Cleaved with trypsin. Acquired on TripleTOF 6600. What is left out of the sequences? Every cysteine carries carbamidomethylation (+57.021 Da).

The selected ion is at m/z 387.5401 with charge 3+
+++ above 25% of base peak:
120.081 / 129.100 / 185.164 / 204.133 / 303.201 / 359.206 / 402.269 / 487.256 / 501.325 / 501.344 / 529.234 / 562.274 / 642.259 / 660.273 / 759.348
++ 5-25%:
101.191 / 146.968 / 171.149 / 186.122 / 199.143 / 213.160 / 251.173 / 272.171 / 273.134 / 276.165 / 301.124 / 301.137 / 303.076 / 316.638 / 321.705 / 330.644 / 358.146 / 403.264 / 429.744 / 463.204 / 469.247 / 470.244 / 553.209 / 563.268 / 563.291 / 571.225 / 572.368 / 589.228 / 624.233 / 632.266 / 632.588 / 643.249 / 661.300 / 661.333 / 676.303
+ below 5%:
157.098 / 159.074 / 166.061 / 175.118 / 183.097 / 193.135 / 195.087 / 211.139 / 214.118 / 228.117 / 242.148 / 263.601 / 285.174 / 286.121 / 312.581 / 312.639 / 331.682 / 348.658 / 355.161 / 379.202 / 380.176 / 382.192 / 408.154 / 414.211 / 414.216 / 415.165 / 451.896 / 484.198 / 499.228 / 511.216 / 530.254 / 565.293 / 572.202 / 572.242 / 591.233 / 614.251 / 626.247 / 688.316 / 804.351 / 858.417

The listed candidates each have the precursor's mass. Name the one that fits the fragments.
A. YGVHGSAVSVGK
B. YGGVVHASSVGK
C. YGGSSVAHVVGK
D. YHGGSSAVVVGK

Answer: D
The b and y ion matches total 4 for A, 3 for B, 6 for C and 15 for D.

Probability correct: 99%
Identified fragments:
  129.100 y_1-H2O
  157.098 internal-VG
  159.074 internal-SA
  171.149 internal-VV-CO
  186.122 y_2-H2O
  195.087 internal-HG
  199.143 internal-VV
  204.133 y_2
  251.173 y_5^2
  273.134 a_2
  286.121 b_6-H2O^2
  301.124 b_2
  303.201 y_3
  321.705 y_7-NH3^2
  330.644 b_7^2
  358.146 b_3
  380.176 b_8^2
  402.269 y_4
  415.165 b_4
  470.244 b_10-H2O^2
  484.198 b_5-H2O
  501.344 y_5
  571.225 b_6-H2O
  572.368 y_6
  589.228 b_6
  642.259 b_7-H2O
  660.273 b_7
  759.348 b_8
  858.417 b_9